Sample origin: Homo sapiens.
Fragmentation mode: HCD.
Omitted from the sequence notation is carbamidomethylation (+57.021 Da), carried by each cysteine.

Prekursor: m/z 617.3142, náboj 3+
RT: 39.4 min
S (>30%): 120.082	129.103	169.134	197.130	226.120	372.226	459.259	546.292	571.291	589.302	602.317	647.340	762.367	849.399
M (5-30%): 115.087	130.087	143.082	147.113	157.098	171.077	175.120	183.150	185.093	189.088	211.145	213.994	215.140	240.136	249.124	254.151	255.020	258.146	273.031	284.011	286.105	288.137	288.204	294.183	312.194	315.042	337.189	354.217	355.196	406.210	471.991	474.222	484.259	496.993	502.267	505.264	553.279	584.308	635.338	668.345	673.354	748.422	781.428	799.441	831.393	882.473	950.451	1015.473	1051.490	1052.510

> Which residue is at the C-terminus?
It is lysine (K).

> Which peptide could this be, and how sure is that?
#1 PVGTFSPLTTSDTSSPQK - 99%

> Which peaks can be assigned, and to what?
y3	372.23
a2	169.13
b6-18	571.29
y6	647.34
y7	762.37
PQ internal	226.12
b6	589.30
y8	849.40
y4	459.26
y1-18	129.10
y5	546.29
b2	197.13
imm F	120.08
y9	950.45
b4-18	337.19
PLT-18 internal	294.18
SP internal	185.09
PL-28 internal	183.15
y1-17	130.09
y10	1051.49
PLT internal	312.19
y2-17	258.15
b9-18	882.47
y1	147.11
b8-18	781.43
b3	254.15
TS-18 internal	171.08
b4	355.20
b8	799.44
TF internal	249.12
PL internal	211.15
VG internal	157.10
y3-18	354.22
b5	502.27
b5-18	484.26
LT internal	215.14
TS internal	189.09
y8-18	831.39
b7-18	668.35